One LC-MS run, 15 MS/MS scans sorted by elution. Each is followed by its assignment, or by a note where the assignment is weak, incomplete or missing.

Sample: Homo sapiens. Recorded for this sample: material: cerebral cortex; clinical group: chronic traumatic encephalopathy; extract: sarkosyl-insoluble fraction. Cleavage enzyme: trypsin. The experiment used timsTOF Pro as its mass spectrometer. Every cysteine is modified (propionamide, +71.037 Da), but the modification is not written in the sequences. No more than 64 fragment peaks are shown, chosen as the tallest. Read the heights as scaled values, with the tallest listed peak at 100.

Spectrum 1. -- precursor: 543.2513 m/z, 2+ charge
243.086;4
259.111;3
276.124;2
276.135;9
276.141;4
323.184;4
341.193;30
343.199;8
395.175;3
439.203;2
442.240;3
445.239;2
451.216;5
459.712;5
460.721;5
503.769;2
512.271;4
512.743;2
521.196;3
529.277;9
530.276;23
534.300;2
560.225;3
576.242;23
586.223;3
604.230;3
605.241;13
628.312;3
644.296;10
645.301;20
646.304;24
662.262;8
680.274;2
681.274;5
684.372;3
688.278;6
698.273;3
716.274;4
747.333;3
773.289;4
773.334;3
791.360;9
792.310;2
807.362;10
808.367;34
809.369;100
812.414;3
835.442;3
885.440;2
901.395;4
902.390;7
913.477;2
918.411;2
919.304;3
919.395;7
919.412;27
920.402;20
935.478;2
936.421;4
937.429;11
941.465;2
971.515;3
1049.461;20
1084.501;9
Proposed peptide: unassigned
Measured neutral mass: 1084.488 Da

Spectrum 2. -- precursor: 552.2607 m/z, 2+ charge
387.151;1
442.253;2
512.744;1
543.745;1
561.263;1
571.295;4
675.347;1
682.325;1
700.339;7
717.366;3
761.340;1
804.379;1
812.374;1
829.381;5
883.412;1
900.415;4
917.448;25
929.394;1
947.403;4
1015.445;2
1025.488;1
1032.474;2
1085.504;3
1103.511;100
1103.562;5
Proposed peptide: EGEAERGEAR 80%
Measured neutral mass: 1102.507 Da
Fragment annotation: 387.15: b4+; 543.75: precursor-NH3++; 571.30: y5-NH3+; 700.34: y6-NH3+; 717.37: y6+; 900.42: y8-NH3+; 917.45: y8+; 929.39: b9+; 1103.51: precursor+

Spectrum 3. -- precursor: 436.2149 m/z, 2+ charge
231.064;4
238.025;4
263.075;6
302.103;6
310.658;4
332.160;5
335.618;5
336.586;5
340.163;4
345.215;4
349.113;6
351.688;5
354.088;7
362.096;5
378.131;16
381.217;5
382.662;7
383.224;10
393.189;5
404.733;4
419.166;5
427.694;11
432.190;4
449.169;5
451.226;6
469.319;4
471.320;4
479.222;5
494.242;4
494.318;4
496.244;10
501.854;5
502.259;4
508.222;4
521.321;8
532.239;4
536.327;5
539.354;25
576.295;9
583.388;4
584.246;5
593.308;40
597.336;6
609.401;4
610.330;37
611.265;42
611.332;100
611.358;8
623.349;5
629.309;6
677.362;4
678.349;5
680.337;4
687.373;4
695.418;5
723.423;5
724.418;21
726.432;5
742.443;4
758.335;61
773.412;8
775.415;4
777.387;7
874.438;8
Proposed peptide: IFDDAYK 65%
Measured neutral mass: 870.415 Da
Fragment annotation: 378.13: int(FDD); 381.22: y3+; 427.69: precursor-NH3++; 449.17: int(FDDA); 479.22: y4-NH3+; 496.24: y4+; 611.27: y5+; 758.34: y6+

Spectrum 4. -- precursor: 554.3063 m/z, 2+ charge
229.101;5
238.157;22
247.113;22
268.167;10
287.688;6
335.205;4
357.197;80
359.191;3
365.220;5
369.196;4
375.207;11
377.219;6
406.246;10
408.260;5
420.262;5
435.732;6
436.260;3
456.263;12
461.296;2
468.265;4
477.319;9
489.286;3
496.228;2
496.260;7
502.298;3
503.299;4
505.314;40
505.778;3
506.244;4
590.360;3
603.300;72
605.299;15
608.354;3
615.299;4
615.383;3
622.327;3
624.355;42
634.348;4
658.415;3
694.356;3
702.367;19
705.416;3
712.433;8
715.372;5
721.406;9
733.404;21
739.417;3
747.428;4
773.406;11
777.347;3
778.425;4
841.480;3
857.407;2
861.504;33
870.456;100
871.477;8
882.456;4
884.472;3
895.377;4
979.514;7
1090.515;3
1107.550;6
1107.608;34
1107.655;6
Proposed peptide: no reliable match
Measured neutral mass: 1106.598 Da

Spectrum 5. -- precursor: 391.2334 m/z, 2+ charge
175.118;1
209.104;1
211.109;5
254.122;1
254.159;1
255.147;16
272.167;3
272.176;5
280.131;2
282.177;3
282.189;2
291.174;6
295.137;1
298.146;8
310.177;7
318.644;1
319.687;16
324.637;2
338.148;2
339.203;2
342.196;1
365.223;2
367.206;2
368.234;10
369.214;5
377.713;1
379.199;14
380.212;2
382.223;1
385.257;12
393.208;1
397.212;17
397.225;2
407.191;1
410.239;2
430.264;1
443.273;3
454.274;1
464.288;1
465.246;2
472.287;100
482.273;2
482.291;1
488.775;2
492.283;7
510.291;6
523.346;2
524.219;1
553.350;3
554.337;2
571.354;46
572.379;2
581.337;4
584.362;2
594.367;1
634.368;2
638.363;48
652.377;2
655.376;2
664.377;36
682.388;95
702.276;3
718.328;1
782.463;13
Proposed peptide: no peptide assigned
Measured neutral mass: 780.452 Da

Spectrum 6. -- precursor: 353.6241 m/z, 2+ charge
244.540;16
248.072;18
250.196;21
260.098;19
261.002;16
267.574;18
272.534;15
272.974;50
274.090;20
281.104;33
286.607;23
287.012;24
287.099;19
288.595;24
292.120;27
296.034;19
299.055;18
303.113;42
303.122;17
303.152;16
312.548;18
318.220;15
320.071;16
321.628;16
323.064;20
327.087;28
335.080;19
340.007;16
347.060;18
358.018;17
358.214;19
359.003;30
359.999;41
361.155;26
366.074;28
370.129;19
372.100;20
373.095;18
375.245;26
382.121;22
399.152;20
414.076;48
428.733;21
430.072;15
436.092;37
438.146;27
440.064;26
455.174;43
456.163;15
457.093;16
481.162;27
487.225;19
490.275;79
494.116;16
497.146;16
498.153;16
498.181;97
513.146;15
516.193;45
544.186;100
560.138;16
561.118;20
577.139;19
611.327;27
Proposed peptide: no reliable match
Measured neutral mass: 705.234 Da

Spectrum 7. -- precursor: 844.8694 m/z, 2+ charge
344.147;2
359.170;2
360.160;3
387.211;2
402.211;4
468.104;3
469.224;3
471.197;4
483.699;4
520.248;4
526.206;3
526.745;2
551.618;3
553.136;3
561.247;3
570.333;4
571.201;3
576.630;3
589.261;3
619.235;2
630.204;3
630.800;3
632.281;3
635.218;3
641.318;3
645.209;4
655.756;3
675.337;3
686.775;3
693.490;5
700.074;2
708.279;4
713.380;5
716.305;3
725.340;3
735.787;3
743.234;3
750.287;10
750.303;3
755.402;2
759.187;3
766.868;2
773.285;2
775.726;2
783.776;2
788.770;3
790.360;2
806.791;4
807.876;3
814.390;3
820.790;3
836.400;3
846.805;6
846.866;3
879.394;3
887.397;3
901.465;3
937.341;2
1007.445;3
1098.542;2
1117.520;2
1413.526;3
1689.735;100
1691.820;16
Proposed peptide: [Gln->pyro-Glu]-QDDIDLQKDDEDTR 50%
Measured neutral mass: 1687.724 Da
Fragment annotation: 750.29: y6+

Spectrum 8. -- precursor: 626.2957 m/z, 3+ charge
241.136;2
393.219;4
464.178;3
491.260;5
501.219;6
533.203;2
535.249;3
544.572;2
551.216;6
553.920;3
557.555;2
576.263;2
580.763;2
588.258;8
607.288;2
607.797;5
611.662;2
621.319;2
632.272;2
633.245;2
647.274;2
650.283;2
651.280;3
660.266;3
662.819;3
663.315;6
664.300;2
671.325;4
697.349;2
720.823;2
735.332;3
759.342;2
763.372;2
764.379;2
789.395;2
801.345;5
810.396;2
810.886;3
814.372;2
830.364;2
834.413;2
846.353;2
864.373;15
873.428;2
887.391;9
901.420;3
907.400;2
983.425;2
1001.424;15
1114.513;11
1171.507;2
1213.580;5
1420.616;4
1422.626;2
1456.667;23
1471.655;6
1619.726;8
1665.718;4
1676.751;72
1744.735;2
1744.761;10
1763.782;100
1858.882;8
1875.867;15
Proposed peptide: no reliable match
Measured neutral mass: 1875.865 Da

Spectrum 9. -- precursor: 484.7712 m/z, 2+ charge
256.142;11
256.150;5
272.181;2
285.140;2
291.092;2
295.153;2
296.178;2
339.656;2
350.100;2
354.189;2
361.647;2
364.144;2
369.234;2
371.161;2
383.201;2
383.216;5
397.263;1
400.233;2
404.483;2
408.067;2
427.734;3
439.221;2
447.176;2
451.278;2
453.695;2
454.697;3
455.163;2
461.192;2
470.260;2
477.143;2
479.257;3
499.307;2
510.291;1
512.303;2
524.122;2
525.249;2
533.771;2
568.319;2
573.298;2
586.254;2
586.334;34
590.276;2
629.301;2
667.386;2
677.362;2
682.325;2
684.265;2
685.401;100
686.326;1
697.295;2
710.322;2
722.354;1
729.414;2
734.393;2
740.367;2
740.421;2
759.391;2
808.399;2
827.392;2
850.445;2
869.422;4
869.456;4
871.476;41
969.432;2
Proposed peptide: unassigned
Measured neutral mass: 967.528 Da

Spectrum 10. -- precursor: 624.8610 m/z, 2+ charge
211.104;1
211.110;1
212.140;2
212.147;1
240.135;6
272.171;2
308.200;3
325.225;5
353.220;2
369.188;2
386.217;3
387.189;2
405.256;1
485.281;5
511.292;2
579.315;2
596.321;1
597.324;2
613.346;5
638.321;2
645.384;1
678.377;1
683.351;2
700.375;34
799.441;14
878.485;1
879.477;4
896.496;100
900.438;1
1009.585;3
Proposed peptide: unassigned
Measured neutral mass: 1247.707 Da

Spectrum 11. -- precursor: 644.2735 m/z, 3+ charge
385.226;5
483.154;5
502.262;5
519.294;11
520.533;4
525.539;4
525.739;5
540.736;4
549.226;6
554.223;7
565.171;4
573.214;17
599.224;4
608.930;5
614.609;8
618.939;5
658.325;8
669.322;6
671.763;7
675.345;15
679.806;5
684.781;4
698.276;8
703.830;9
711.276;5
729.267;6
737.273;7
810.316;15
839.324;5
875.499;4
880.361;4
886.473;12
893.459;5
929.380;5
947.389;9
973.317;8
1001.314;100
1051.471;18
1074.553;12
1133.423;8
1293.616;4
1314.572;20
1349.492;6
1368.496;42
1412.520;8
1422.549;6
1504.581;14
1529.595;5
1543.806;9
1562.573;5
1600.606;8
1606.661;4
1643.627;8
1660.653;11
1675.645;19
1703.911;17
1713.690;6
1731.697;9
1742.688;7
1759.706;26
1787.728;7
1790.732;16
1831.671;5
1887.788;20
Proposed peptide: unassigned
Measured neutral mass: 1929.799 Da

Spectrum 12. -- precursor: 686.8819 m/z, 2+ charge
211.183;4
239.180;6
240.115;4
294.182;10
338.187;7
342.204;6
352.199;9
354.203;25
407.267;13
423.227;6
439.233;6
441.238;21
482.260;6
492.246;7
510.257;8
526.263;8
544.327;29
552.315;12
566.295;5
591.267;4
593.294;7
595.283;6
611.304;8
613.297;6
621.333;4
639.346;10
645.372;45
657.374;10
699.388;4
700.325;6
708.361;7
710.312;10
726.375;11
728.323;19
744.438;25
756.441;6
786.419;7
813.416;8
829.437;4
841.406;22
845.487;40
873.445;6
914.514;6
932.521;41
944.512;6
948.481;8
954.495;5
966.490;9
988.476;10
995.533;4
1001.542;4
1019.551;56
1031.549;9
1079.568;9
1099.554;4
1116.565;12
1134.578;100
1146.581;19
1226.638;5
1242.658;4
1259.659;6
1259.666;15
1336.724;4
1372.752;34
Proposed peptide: LLGEIMEHRFK 50%
Measured neutral mass: 1371.749 Da
Fragment annotation: 294.18: y2+; 621.33: y10-H2O++; 639.35: b6-H2O+; 657.37: b6+; 786.42: b7+; 1079.57: b9+; 1146.58: y9+; 1226.64: b10+; 1259.66: y10+; 1372.75: precursor+

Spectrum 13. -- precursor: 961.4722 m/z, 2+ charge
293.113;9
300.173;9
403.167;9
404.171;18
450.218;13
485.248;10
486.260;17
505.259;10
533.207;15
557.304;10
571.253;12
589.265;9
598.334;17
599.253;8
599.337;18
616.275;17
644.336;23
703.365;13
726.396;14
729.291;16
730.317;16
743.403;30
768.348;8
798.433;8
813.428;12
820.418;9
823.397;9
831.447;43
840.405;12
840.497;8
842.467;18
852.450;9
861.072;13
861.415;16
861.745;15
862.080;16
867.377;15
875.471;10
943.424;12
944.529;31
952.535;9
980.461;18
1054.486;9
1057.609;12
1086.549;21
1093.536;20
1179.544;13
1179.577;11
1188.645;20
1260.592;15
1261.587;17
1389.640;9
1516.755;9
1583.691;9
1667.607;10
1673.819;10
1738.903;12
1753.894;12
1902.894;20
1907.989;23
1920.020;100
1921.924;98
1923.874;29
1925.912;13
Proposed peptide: unassigned
Measured neutral mass: 1920.930 Da

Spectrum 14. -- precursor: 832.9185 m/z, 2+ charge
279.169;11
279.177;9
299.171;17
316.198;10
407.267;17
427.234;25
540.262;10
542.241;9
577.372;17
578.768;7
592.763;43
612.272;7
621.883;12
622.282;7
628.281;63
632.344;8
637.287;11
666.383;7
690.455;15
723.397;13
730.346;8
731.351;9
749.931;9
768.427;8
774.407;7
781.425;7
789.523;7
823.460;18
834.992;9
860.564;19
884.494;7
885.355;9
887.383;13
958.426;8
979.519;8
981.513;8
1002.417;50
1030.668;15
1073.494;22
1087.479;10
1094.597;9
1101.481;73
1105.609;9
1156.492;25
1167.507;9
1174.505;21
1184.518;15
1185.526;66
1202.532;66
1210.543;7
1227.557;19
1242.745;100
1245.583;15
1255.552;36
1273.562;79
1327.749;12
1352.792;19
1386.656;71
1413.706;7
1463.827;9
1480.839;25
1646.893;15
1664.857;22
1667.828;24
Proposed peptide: unidentified
Measured neutral mass: 1663.822 Da

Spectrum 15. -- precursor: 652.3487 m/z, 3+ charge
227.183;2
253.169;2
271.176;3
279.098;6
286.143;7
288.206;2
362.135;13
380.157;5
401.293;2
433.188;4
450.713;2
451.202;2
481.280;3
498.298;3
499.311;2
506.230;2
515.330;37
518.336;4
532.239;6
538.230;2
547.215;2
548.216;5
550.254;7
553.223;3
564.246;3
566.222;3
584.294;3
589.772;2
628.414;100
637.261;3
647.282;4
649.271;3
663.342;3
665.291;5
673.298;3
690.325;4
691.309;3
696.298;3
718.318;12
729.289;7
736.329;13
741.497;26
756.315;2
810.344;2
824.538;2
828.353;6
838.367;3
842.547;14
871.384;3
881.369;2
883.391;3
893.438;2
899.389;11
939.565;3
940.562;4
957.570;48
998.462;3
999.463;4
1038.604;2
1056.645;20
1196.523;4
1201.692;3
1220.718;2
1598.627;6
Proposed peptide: none found
Measured neutral mass: 1954.024 Da